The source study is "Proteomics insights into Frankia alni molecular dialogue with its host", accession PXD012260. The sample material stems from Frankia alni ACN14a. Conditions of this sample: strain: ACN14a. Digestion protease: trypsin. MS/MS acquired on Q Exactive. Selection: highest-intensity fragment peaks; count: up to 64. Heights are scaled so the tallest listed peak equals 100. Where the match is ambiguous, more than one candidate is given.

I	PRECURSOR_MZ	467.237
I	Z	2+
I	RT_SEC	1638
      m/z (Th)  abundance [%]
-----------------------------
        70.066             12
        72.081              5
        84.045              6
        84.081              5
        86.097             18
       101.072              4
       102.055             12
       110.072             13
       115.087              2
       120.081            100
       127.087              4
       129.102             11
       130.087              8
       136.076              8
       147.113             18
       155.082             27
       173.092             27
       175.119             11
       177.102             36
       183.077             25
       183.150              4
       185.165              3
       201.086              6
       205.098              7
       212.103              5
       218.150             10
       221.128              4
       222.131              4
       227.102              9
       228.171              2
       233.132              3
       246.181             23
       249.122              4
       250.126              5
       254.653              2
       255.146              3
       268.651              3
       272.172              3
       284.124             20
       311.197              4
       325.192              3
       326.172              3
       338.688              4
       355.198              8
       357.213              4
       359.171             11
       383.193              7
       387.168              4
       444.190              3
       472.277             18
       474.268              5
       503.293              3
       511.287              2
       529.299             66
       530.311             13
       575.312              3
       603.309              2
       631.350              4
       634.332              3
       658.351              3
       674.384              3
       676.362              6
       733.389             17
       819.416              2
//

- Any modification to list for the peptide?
  No reportable modification.

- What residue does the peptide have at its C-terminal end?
  Lysine, written K.

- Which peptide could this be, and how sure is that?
  EAGFGPEVK - 99%

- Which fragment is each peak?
  y1: 147.113
y2: 246.181
y4: 472.277
y5: 529.299
y6: 676.362
y6²⁺: 338.688
y7: 733.389
b2: 201.086
y1-H2O: 129.102
y1-NH3: 130.087
y2-H2O: 228.171
y3-H2O: 357.213
y5-H2O: 511.287
y6-H2O: 658.351
b2-H2O: 183.077
b4-H2O: 387.168
b5-H2O: 444.190
a1: 102.055
a2: 173.092
int(GP-CO): 127.087
int(GP): 155.082
int(GF-CO): 177.102
int(GF): 205.098
int(PE): 227.102
int(GPE): 284.124
int(PEV): 326.172
int(GFGP): 359.171
int(GPEV): 383.193
imm. P: 70.066
imm. V: 72.081
imm. E-H2O: 84.045
imm. K-NH3: 84.081
imm. F: 120.081